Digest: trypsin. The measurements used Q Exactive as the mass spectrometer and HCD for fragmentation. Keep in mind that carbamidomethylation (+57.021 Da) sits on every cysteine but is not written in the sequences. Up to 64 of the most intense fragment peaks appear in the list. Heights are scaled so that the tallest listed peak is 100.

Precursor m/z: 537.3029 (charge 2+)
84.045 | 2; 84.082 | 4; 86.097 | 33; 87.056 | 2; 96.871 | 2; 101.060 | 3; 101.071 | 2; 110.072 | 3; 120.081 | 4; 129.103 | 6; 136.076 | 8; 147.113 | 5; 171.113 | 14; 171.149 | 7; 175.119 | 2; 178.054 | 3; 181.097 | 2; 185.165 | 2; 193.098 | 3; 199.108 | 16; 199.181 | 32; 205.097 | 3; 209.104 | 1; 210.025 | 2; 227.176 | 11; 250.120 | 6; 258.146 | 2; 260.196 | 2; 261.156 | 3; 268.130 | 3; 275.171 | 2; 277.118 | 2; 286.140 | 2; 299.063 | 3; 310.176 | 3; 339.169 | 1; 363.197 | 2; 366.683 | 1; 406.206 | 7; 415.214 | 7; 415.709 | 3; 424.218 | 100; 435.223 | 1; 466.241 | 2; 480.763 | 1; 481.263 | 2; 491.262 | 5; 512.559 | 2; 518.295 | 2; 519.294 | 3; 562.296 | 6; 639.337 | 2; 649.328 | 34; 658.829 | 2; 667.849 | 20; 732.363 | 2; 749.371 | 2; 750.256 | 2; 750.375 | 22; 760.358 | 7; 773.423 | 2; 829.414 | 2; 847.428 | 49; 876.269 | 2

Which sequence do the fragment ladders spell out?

For precursor m/z 537.3029 and charge 2+: neutral mass 1072.591 Da.

y series from the C-terminal end, starting value H2O + H+ (19.018):
y1 175.119: +156.101 = R
y3 363.197: +188.078 = a gap that may be G + M, or S + T (this step gives no order)
y4 491.262: +128.065 = Q
y5 562.296: +71.034 = A
y6 649.328: +87.032 = S
y7 750.375: +101.047 = T
y8 847.428: +97.053 = P
MH+ - last y ion: 226.17 = tentatively L/I + L/I

The steps fix [gap 226.17]PTSAQ[gap 188.078]R, where a mass stands for residues that they leave open.

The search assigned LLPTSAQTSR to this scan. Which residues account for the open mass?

LL weighs 226.168, for the gap of 226.17.
TS weighs 188.080, for the gap of 188.078.
Calculated mass 1072.588 Da; observed 1072.591 Da.

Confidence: 99%
Fragment assignments: imm(Q-NH3) 84.045, imm(L/I) 86.097, imm(Q) 101.071, int. PT-CO 171.113, y1 175.119, int. PT-H2O 181.097, int. PT 199.108, a2 199.181, b2 227.176, int. PTS-H2O 268.130, int. PTS 286.140, y3 363.197, y7-H2O 2+ 366.683, y8-H2O 2+ 415.214, y8-NH3 2+ 415.709, y8 2+ 424.218, y9 2+ 480.763, y4 491.262, y5 562.296, y6 649.328, y7-H2O 732.363, y7 750.375, y8-H2O 829.414, y8 847.428